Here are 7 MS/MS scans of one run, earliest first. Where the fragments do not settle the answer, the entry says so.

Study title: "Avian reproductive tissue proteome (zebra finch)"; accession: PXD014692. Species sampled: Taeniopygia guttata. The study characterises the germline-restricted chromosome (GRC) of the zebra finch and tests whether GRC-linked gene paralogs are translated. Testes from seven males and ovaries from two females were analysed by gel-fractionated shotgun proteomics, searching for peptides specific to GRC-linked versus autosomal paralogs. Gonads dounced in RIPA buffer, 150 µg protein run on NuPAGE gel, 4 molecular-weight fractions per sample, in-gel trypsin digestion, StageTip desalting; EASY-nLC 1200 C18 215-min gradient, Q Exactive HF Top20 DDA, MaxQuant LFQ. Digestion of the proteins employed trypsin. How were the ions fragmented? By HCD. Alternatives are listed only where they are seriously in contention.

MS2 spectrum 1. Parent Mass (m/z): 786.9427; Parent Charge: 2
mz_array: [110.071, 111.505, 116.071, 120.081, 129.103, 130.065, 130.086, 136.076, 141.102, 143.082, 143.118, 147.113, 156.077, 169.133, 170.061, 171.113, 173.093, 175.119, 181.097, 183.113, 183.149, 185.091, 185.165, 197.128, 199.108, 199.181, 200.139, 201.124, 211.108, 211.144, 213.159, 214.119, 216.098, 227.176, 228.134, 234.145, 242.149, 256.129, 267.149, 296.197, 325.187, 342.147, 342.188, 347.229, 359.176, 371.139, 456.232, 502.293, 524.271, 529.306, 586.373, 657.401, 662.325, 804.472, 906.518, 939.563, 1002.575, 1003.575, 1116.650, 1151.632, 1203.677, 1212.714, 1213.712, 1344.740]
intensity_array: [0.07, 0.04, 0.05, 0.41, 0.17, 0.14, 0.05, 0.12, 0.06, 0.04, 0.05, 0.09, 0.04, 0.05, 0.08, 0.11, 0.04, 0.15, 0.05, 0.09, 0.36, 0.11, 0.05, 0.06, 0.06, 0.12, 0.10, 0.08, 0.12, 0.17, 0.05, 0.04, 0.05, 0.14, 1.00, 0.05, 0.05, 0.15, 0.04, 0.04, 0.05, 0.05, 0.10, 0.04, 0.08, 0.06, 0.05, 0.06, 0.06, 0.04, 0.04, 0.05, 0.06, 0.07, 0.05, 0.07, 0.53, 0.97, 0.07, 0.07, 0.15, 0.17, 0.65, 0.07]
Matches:
  INMPIPTFAALNLR as its M+2 isotope, probability 99%
Modified residues: none | Explained intensity: 55% | Species: Taeniopygia guttata | Measured neutral mass: 1571.871 Da (M+2 peak) | Order taken from the database: I1-N2, P6-T7, A10-L13
Assignments: 120.081: imm(F) | 175.119: y1 | 200.139: a2 | 211.108: b2-NH3 | 228.134: b2 | 342.147: b3-NH3 | 342.188: int. MPI | 359.176: b3 | 456.232: b4 | 586.373: y5 | 657.401: y6 | 804.472: y7 | 1002.575: y9 | 1003.575: y9 13C | 1151.632: b11-H2O | 1212.714: y11 | 1213.712: y11 13C

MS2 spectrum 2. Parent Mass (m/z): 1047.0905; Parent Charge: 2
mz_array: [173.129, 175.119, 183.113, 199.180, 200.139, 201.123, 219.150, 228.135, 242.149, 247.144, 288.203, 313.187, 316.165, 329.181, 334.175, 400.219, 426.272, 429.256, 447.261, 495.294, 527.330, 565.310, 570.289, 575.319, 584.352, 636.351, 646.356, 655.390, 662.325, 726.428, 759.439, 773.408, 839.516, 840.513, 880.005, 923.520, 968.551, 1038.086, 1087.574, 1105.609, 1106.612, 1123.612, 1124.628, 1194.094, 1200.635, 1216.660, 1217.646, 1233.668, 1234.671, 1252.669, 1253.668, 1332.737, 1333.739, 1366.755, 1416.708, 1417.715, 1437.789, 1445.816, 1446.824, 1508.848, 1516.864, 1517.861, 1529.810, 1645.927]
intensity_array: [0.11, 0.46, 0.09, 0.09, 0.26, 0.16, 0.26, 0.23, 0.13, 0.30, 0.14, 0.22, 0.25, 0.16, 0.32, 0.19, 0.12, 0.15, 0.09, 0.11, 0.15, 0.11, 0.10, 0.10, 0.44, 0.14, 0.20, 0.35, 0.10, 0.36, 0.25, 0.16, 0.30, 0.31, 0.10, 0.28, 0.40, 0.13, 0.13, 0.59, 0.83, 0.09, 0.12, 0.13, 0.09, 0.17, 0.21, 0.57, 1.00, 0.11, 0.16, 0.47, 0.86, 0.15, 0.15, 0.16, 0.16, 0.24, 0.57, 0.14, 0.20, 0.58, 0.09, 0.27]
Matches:
  FVSLQALVQHELAAGPAALR as its M+2 isotope, probability 95%
Modified residues: none | Explained intensity: 78% | Species: Taeniopygia guttata | Measured neutral mass: 2092.166 Da (M+2 peak) | Order taken from the database: F1-V2, P16-A18
Assignments: 173.129: int. SL-CO | 175.119: y1 | 183.113: int. SL-H2O | 200.139: int. VQ-CO | 201.123: int. SL | 219.150: a2 | 228.135: int. VQ | 242.149: int. LQ | 247.144: b2 | 288.203: y2 | 313.187: int. LQA | 316.165: b3-H2O | 329.181: int. SLQ | 334.175: b3 | 400.219: int. SLQA | 426.272: int. LQAL | 447.261: b4 | 527.330: y5 | 575.319: b5 | 584.352: y6 | 646.356: b6 | 655.390: y7 | 726.428: y8 | 759.439: b7 | 839.516: y9 | 840.513: y9 13C | 968.551: y10 | 1105.609: y11 | 1106.612: y11 13C | 1233.668: y12 | 1234.671: y12 13C | 1252.669: b11 | 1253.668: b11 13C | 1332.737: y13 | 1333.739: y13 13C | 1445.816: y14 | 1446.824: y14 13C | 1516.864: y15 | 1517.861: y15 13C

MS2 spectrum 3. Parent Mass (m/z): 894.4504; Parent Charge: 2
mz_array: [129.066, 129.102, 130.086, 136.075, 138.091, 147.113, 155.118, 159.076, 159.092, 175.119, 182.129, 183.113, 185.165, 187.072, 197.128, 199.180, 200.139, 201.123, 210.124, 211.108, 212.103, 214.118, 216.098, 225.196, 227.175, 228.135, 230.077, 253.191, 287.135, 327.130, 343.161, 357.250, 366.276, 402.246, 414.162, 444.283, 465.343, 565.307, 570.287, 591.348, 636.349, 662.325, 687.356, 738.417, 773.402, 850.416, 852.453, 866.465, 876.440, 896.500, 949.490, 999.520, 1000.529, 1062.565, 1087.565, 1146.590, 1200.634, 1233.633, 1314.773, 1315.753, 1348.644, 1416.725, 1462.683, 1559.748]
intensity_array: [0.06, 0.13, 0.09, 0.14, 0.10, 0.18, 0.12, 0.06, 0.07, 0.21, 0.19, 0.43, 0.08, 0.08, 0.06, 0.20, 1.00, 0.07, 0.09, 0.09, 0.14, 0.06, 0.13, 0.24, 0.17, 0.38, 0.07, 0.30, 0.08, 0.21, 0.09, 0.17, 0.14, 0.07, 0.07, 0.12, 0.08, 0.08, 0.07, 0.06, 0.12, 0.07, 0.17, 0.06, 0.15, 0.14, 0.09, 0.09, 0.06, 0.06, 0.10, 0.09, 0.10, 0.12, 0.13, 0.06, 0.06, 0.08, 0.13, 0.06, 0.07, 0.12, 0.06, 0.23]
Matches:
  QVPNDSFFNFFSPIK as its M+1 isotope, probability 99%
Modified residues: none | Explained intensity: 40% | Species: Taeniopygia guttata | Measured neutral mass: 1786.886 Da (M+1 peak) | Order taken from the database: Q1-V2, P13-I14
Assignments: 129.102: y1-H2O | 130.086: y1-NH3 | 147.113: y1 | 200.139: a2 | 210.124: b2-H2O | 211.108: b2-NH3 | 228.135: b2 | 327.130: int. PND | 357.250: y3 | 414.162: int. PNDS | 444.283: y4 | 591.348: y5 | 738.417: y6 | 852.453: y7 | 999.520: y8 | 1000.529: y8 13C | 1146.590: y9 | 1233.633: y10 | 1348.644: y11 | 1462.683: y12 | 1559.748: y13

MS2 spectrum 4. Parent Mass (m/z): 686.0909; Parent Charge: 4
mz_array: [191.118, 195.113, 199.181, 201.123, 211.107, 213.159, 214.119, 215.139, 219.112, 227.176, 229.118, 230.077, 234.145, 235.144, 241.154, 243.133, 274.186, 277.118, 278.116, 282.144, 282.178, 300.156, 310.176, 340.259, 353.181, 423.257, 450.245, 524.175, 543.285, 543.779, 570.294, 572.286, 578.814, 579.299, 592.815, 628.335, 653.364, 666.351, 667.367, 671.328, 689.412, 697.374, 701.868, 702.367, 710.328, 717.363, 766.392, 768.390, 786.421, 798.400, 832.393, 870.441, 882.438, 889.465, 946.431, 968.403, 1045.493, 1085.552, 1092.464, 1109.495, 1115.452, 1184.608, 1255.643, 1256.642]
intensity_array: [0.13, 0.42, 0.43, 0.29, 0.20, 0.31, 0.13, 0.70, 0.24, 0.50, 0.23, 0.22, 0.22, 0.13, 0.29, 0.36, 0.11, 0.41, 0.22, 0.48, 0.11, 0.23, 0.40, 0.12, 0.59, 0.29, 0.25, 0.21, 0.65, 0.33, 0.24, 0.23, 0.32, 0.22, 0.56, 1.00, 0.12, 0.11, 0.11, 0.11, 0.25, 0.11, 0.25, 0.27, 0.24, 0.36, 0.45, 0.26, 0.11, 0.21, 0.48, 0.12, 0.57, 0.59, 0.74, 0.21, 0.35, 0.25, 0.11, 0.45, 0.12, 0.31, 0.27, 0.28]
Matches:
  LELVHHGPMAVAFEVYNDFM(+15.99)LYK as its M+2 isotope, probability 99%
Modified residues: oxidation on M20 | Explained intensity: 57% | Species: Taeniopygia guttata | Measured neutral mass: 2740.334 Da (M+2 peak) | Order taken from the database: L1-E2, L3-G7, P8-A10, Y22-K23
Assignments: 191.118: int. AF-CO | 201.123: int. EV-CO | 211.107: int. EV-H2O | 213.159: int. LV | 215.139: a2 | 219.112: int. AF | 229.118: int. EV | 230.077: int. ND | 243.133: b2 | 277.118: int. FE | 278.116: int. YN | 310.176: y2 | 423.257: y3 | 543.285: b10^2 | 570.294: y4 | 592.815: b11^2 | 628.335: b12^2 | 653.364: y5-CH4SO | 701.868: b13^2 | 702.367: b13^2 13C | 717.363: y5 | 766.392: b14^2 | 768.390: y6-CH4SO | 786.421: b7 | 832.393: y6 | 882.438: y7-CH4SO | 946.431: y7 | 1045.493: y8-CH4SO | 1085.552: b10 | 1092.464: y8-NH3 | 1109.495: y8

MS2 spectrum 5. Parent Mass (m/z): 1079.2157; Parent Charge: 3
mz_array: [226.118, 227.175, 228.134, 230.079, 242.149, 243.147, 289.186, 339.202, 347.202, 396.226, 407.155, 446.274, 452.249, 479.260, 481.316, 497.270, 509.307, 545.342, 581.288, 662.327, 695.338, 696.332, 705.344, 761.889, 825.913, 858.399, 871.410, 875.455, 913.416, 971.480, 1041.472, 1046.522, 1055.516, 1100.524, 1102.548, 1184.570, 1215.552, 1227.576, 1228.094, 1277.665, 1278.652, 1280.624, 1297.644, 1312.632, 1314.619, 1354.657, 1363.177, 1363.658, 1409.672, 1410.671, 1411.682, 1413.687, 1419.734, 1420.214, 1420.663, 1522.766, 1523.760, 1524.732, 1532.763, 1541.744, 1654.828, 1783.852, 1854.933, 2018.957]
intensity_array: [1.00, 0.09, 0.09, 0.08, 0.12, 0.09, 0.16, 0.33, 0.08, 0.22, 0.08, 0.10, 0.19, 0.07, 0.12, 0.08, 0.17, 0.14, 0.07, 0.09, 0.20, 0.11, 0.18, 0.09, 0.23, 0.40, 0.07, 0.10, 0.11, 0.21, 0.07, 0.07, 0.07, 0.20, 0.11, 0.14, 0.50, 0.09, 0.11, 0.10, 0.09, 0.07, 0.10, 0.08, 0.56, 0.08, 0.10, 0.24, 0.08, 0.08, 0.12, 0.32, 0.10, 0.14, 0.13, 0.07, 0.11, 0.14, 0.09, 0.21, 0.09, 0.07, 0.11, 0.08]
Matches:
  GLPQLGTLGAGNHYAEIQVVDEIYNEYAAK as its M+2 isotope, probability 95%
Modified residues: none | Explained intensity: 57% | Species: Taeniopygia guttata | Measured neutral mass: 3234.625 Da (M+2 peak) | Order taken from the database: G1-Q4, G6-L8, G9-E16, A28-K30
Assignments: 226.118: int. PQ | 228.134: int. QV | 242.149: int. QL | 289.186: y3 | 339.202: int. LPQ | 396.226: b4 | 407.155: int. YNE | 452.249: y4 | 481.316: a5 | 497.270: int. PQLGT | 509.307: b5 | 581.288: y5 | 695.338: y6 | 858.399: y7 | 971.480: y8 | 1100.524: y9 | 1215.552: y10 | 1227.576: y22^2 | 1314.619: y11 | 1413.687: y12 | 1524.732: y13-NH3 | 1541.744: y13 | 1654.828: y14

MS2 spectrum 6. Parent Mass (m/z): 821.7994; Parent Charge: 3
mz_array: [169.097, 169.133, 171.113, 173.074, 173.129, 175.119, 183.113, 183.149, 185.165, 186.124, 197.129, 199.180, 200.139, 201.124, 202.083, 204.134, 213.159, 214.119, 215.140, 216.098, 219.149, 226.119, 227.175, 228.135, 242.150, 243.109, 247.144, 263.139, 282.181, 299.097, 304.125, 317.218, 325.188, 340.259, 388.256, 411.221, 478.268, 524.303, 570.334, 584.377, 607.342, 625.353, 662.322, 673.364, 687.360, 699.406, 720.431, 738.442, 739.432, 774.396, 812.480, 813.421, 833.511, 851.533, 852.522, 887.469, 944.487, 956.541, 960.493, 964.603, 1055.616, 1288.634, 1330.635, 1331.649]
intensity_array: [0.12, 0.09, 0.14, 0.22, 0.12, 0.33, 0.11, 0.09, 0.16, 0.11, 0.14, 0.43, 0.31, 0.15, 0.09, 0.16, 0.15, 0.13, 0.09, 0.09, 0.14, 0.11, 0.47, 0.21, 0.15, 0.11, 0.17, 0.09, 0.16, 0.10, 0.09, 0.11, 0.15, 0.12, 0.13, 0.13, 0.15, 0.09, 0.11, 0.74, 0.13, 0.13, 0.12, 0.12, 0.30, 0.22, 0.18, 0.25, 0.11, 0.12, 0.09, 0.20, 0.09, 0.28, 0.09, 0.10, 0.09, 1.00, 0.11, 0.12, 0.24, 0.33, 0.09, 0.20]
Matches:
  LPALETILLSNNQVGSIDPVQLK as its M+1 isotope, probability 75%
  LPALETILLSNN(+0.98)QVGSIDPVQLK, probability 10%
  LPALETILLSN(+0.98)NQVGSIDPVQLK, probability 10%
The extra dalton could be deamidation or an isotope peak.
Measured neutral mass: 2462.376 Da (M+1 peak)
Assignments for the leading candidate: 183.149: a2 | 282.181: b3 | 325.188: int. PVQ | 340.259: int. ILL | 388.256: y3 | 411.221: int. PALE | 524.303: b5 | 584.377: y5 | 607.342: b6-H2O | 625.353: b6 | 699.406: y6 | 720.431: b7-H2O | 738.442: b7 | 812.480: y7 | 833.511: b8-H2O | 851.533: b8 | 956.541: y9 | 964.603: b9 | 1055.616: y10

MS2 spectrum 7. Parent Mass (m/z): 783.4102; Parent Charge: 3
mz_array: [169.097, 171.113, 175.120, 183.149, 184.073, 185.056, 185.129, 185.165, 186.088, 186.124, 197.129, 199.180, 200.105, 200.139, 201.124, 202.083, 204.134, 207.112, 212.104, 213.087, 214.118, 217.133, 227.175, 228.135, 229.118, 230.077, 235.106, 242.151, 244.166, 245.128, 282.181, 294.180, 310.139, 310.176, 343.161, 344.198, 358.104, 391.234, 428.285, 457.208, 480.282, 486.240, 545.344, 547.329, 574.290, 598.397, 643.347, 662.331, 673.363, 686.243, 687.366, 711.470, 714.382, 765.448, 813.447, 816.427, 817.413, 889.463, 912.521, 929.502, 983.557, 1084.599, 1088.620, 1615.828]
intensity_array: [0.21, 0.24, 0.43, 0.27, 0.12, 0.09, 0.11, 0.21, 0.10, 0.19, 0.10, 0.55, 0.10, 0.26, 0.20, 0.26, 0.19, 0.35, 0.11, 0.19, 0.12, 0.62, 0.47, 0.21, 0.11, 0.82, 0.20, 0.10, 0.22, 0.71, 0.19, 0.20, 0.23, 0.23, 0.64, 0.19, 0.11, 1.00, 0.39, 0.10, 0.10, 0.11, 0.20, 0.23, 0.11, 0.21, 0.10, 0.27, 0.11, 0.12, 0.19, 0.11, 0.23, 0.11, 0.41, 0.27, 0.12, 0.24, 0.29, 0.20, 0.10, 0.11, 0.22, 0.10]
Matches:
  ETPFVPIGM(+15.99)AGFTAVVAYGLYK as its M+1 isotope, probability 85%
Modified residues: oxidation on M9 | Explained intensity: 15% | Species: Taeniopygia guttata | Measured neutral mass: 2347.209 Da (M+1 peak) | Order taken from the database: E1-V5, P6-F12, G19-L20, Y21-K22
Assignments: 213.087: b2-H2O | 310.139: b3-H2O | 310.176: y2 | 457.208: b4-H2O | 480.282: y4 | 574.290: b5 | 643.347: y5 | 714.382: y6 | 813.447: y7 | 912.521: y8 | 983.557: y9 | 1084.599: y10 | 1615.828: b16-H2O